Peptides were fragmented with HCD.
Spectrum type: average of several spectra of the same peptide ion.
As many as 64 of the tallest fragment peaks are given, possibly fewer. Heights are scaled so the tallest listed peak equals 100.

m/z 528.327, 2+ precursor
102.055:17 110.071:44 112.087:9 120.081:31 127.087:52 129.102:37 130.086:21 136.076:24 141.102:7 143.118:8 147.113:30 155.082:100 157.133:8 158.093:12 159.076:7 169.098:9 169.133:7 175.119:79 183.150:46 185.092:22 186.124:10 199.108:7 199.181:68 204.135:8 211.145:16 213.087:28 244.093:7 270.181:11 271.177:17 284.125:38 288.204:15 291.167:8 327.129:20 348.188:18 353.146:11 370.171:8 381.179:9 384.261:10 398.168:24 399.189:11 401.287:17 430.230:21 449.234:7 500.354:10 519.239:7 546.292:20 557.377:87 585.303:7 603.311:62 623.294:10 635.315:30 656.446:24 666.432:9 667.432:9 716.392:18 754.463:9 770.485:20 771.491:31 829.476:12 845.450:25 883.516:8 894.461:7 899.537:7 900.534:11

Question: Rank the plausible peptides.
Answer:
* ILLIGPTGSGK (0.99)

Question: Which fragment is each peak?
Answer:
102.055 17 n/a
110.071 44 n/a
112.087 9 n/a
120.081 31 n/a
127.087 52 n/a
129.102 37 y1-H2O
130.086 21 y1-NH3
136.076 24 n/a
141.102 7 n/a
143.118 8 n/a
147.113 30 y1
155.082 100 n/a
157.133 8 n/a
158.093 12 n/a
159.076 7 n/a
169.098 9 n/a
169.133 7 n/a
175.119 79 n/a
183.150 46 n/a
185.092 22 n/a
186.124 10 y2-H2O
199.108 7 n/a
199.181 68 a2
204.135 8 y2
211.145 16 n/a
213.087 28 n/a
244.093 7 n/a
270.181 11 n/a
271.177 17 n/a
284.125 38 n/a
288.204 15 n/a
291.167 8 y3
327.129 20 n/a
348.188 18 y4
353.146 11 n/a
370.171 8 n/a
381.179 9 n/a
384.261 10 n/a
398.168 24 n/a
399.189 11 n/a
401.287 17 n/a
430.230 21 n/a
449.234 7 y5
500.354 10 n/a
519.239 7 n/a
546.292 20 y6
557.377 87 n/a
585.303 7 y7-H2O
603.311 62 y7
623.294 10 n/a
635.315 30 n/a
656.446 24 n/a
666.432 9 n/a
667.432 9 n/a
716.392 18 y8
754.463 9 n/a
770.485 20 n/a
771.491 31 n/a
829.476 12 y9
845.450 25 n/a
883.516 8 n/a
894.461 7 n/a
899.537 7 n/a
900.534 11 n/a

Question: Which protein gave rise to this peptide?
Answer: ATP-dependent Clp protease ATP-binding subunit ClpX (clpX, P0A6H1), residues 115 to 125.

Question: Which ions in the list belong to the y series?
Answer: y1, y2, y3, y4, y5, y6, y7, y8 and y9.